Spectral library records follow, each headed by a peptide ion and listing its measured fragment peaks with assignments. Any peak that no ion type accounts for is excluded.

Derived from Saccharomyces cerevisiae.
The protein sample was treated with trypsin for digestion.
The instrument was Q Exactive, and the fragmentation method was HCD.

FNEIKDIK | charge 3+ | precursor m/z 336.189
74.060	3	y1(2+)
84.045	2	immonium E-H2O
84.081	15	immonium K-NH3
86.097	27	immonium L/I
87.056	3	immonium N
88.040	3	immonium D
102.055	3	immonium E
120.081	100	immonium F
129.102	22	y1-H2O
130.086	9	y1-NH3
147.112	17	y1
216.097	4	NE-CO internal
226.081	2	NE-H2O internal
242.186	4	y2-H2O
244.092	6	NE internal
244.128	2	KD internal
260.196	21	y2
262.118	3	b2
357.174	2	NEI internal
357.212	4	y3-H2O
375.223	4	y3
430.249	1	y7(2+)
486.253	1	EIKD internal
503.316	3	y4
599.379	2	y5-NH3
616.402	3	y5
Chance of being right: 0.99

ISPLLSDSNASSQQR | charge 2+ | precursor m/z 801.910
158.092	4	y1-NH3
173.128	4	a2
175.118	9	y1
183.150	32	PL-CO internal
185.091	3	SP internal
186.086	4	NA internal
201.123	4	b2
211.144	47	PL internal
280.164	14	b3-H2O
298.176	16	b3
303.176	3	y2
324.227	16	PLL internal
383.261	8	a4
393.253	4	b4-H2O
411.262	19	b4
518.269	10	y4
524.343	3	b5
526.284	9	PLLSD internal
605.305	15	y5
676.337	18	y6
692.852	8	y13-H2O(2+)
693.337	4	y13-NH3(2+)
701.847	39	y13(2+)
745.361	3	y14(2+)
790.388	14	y7
877.404	33	y8
992.428	36	y9
1061.462	8	y10-H2O
1062.447	7	y10-NH3
1079.466	100	y10
1174.538	7	y11-H2O
1192.539	49	y11
1305.619	8	y12
1402.677	8	y13
Chance of being right: 0.90

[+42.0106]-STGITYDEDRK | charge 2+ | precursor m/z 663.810
129.102	15	y1-H2O
130.050	2	b1
130.087	3	y1-NH3
136.076	23	immonium Y
141.065	6	TG-H2O internal
143.118	9	GI-CO internal
147.112	9	y1
159.075	5	TG internal
171.112	2	GI internal
187.143	2	IT-CO internal
213.086	25	b2-H2O
215.137	5	IT internal
231.099	2	b2
237.122	9	TY-CO internal
265.118	2	TY internal
270.109	89	b3-H2O
272.159	9	TGI internal
288.118	74	b3
303.212	26	y2
373.209	11	a4
401.205	12	b4
413.183	4	y6(2+)
418.240	10	y3
463.710	13	y7(2+)
484.239	6	b5-H2O
502.254	6	b5
520.255	6	y8(2+)
539.765	2	y9-H2O(2+)
547.278	29	y4
548.762	3	y9(2+)
599.292	8	y10(2+)
645.283	2	y5-NH3
807.349	2	y6-H2O
825.378	38	y6
891.374	2	b8-H2O
908.411	11	y7-H2O
926.407	100	y7
1039.506	11	y8
1096.532	13	y9
Chance of being right: 0.99

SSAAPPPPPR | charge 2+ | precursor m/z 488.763
70.066	32	immonium P
115.086	2	AA-CO internal
141.102	6	AP-CO internal
143.081	3	AA internal
147.075	5	a2
157.060	19	b2-H2O
159.075	4	SA internal
167.118	5	PP-CO internal
169.096	6	AP internal
175.071	10	b2
175.118	4	y1
195.111	12	PP internal
228.096	79	b3-H2O
230.112	3	SAA internal
246.109	60	b3
255.143	2	y2-NH3
272.172	10	y2
282.167	58	y5(2+)
289.151	7	a4
299.136	5	b4-H2O
317.146	15	b4
330.696	90	y6(2+)
352.196	3	y3-NH3
369.224	9	y3
386.203	1	a5
396.184	1	b5-H2O
414.197	1	b5
449.252	4	y4-NH3
466.277	44	y4
546.307	2	y5-NH3
563.325	43	y5
643.359	2	y6-NH3
660.377	100	y6
731.409	5	y7
802.453	2	y8
Chance of being right: 0.99

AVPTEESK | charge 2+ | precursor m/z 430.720
60.045	7	immonium S
70.066	88	immonium P
72.081	51	immonium V
74.061	42	immonium T
84.045	17	immonium E-H2O
84.081	34	immonium K-NH3
101.108	2	immonium K
102.055	4	immonium E
129.102	45	y1-H2O
130.087	14	y1-NH3
143.118	100	a2
147.112	30	y1
171.112	46	b2
216.135	3	y2-H2O
234.144	21	y2
310.139	3	PTE-H2O internal
328.150	4	PTE internal
345.670	82	y6(2+)
363.183	3	y3
474.219	4	y4-H2O
492.231	10	y4
593.272	24	y5
690.337	32	y6
Chance of being right: 0.99

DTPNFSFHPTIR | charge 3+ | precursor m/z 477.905
110.071	52	immonium H
120.081	53	immonium F
175.118	28	y1
189.086	58	a2
217.081	17	b2
243.654	18	y4(2+)
271.176	2	y2-NH3
288.203	11	y2
312.184	13	y5(2+)
359.168	9	PNF internal
376.707	3	y6-H2O(2+)
385.719	6	y6(2+)
389.249	10	y3
405.880	12	y10(3+)
429.235	12	y7(2+)
446.201	3	PNFS internal
468.291	2	y4-H2O
469.281	5	y4-NH3
486.302	100	y4
502.767	16	y8(2+)
551.280	7	y9-NH3(2+)
559.790	12	y9(2+)
599.805	2	y10-NH3(2+)
623.360	29	y5
730.328	5	PNFSFH internal
770.428	21	y6
857.457	28	y7
1004.531	14	y8
1118.574	7	y9
Chance of being right: 0.99